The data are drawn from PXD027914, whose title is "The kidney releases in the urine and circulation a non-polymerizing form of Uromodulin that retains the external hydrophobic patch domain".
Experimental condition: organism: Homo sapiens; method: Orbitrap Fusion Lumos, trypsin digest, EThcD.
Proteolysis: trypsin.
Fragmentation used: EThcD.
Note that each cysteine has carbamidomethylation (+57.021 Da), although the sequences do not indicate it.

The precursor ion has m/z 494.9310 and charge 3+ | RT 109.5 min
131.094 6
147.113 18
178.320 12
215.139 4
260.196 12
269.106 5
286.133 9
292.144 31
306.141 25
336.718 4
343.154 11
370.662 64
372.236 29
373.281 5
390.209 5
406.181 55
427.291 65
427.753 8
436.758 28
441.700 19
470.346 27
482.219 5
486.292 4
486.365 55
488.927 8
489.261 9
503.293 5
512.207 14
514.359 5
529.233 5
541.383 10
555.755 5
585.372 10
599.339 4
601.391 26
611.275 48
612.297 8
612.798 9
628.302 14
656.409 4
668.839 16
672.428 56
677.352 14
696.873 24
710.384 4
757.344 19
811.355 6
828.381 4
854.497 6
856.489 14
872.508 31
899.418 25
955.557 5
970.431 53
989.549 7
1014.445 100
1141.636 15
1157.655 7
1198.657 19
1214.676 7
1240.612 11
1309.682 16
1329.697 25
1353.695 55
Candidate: HMGWVEAADLIIK (very high, 99%)
Mods: none
Share of listed intensity explained: 80%
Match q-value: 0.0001
Observed mass: 1481.771 Da
Residues the ladder does not order: none
Labelled peaks: 147.113 is y1; 260.196 is y2; 373.281 is y3; 486.365 is y4; 601.391 is y5; 672.428 is y6; 336.718 is y6²⁺; 372.236 is y7²⁺; 872.508 is y8; 436.758 is y8²⁺; 486.292 is y9²⁺; 1157.655 is y10; 1214.676 is y11; 131.094 is z1; 470.346 is z4; 585.372 is z5; 656.409 is z6; 856.489 is z8; 955.557 is z9; 1141.636 is z10; 1198.657 is z11; 1329.697 is z12; 269.106 is b2; 512.207 is b4; 611.275 is b5; 306.141 is b5²⁺; 370.662 is b6²⁺; 811.355 is b7; 406.181 is b7²⁺; 441.700 is b8²⁺; 555.755 is b10²⁺; 612.297 is b11²⁺; 668.839 is b12²⁺; 286.133 is c2; 343.154 is c3; 529.233 is c4; 628.302 is c5; 757.344 is c6; 828.381 is c7; 899.418 is c8; 1014.445 is c9; 1240.612 is c11; 1353.695 is c12; 677.352 is c12²⁺; 854.497 is y8-H2O; 427.753 is y8-H2O²⁺; 488.927 is precursor-H2O³⁺; 489.261 is precursor-H2O³⁺ M+1; 612.798 is b11²⁺ M+1